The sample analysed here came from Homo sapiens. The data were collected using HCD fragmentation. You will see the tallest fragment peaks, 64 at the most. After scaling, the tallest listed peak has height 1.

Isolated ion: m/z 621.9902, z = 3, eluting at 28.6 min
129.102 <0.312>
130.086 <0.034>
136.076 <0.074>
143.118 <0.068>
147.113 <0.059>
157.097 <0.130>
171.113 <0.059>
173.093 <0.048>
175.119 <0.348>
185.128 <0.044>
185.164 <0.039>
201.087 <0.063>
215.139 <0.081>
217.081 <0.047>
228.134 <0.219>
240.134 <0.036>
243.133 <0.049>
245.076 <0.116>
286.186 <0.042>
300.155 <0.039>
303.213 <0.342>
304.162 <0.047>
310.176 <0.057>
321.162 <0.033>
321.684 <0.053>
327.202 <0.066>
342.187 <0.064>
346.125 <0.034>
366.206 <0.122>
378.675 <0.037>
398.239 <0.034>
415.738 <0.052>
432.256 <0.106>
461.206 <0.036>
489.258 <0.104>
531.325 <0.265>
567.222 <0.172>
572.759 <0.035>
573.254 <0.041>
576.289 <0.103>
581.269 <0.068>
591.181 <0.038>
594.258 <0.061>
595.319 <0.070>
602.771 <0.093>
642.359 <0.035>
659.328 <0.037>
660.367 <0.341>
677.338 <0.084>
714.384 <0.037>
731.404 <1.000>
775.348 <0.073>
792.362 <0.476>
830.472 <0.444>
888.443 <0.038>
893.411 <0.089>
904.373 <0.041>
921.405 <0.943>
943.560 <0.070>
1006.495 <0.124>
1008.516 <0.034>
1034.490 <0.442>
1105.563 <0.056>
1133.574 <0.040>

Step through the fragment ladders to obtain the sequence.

With m/z 621.9902 and charge 3+, the precursor has a neutral mass of 1862.949 Da.

y series, C-terminal residue first, counted from water plus a proton (19.018):
y1 175.119: +156.101 = R
y2 303.213: +128.094 = K
y3 432.256: +129.043 = E
y4 531.325: +99.069 = V
y5 660.367: +129.042 = E
y6 731.404: +71.037 = A
y7 830.472: +99.068 = V
y8 943.560: +113.088 = L/I
MH+ exceeds the last y ion by 920.40, corresponding to an open gap

b ions: N-terminus first, starting mass one proton (1.007):
b? 342.187: +341.180 = an open gap
b? 489.258: +147.071 = F
b? 576.289: +87.031 = S
b? 677.338: +101.049 = T
b? 792.362: +115.024 = D
b? 921.405: +129.043 = E
b? 1034.490: +113.085 = L/I

Partial sequence: {341.180}FSTDELVAEVEKR. Mass does not tell L from I, so L stands for either.

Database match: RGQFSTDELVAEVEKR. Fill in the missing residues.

341.180 = RGQ (calculated 341.181)
Peptide mass: 1862.949 Da (calculated).

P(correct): 99%
Explained peaks: 175.119 is y1+, 303.213 is y2+, 432.256 is y3+, 531.325 is y4+, 660.367 is y5+, 731.404 is y6+, 366.206 is y6++, 830.472 is y7+, 415.738 is y7++, 943.560 is y8+, 342.187 is b3+, 489.258 is b4+, 576.289 is b5+, 677.338 is b6+, 792.362 is b7+, 921.405 is b8+, 461.206 is b8++, 1034.490 is b9+, 286.186 is y2-NH3+, 642.359 is y5-H2O+, 321.684 is y5-H2O++, 714.384 is y6-NH3+, 659.328 is b6-H2O+, 904.373 is b8-NH3+, 893.411 is a8+, 1006.495 is a9+, 143.118 is internal VA-CO, 171.113 is internal VA, 173.093 is internal AE-CO, 201.087 is internal AE, 215.139 is internal EL-CO, 217.081 is internal TD, 243.133 is internal EL, 245.076 is internal DE, 300.155 is internal VAE, 346.125 is internal TDE